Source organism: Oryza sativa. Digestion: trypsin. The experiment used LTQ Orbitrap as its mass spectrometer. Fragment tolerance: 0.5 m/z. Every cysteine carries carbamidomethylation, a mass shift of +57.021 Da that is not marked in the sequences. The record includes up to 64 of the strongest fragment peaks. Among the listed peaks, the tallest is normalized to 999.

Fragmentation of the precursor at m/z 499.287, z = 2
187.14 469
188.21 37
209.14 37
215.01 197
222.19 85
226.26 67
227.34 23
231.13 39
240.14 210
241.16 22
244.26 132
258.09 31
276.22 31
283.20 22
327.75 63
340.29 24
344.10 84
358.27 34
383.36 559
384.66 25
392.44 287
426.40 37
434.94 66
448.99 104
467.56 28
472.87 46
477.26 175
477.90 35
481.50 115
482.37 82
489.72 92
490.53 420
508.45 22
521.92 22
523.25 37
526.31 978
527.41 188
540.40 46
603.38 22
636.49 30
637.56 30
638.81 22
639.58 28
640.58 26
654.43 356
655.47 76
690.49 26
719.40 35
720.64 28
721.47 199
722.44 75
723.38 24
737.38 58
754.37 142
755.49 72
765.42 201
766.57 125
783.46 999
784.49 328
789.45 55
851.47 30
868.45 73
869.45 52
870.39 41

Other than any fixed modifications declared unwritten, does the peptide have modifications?
Nope.

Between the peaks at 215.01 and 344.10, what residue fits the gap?
Gap: 129.09 | Match: glutamate (E) | Residue mass: 129.04

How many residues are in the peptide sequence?
9 residues in total.

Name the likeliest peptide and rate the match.
TIEKPANPK [0.99]

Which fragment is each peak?
244.26	y2
358.27	y3
526.31	y5
654.43	y6
783.46	y7
392.44	y7++
448.99	y8++
215.01	b2
344.10	b3
754.37	b7
851.47	b8
226.26	y2-H2O
340.29	y3-H2O
765.42	y7-H2O
383.36	y7-H2O++
737.38	b7-NH3
187.14	a2
490.53	precursor-H2O++
527.41	y5 isotope
655.47	y6 isotope
755.49	b7 isotope
766.57	y7-H2O isotope
784.49	y7 isotope

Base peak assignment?
m/z 783.46 is identified as y7, representing the last 7 residues (EKPANPK), charge 1+.

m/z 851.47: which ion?
The ion b8 accounts for m/z 851.47: the first 8 residues (TIEKPANP), charge 1+.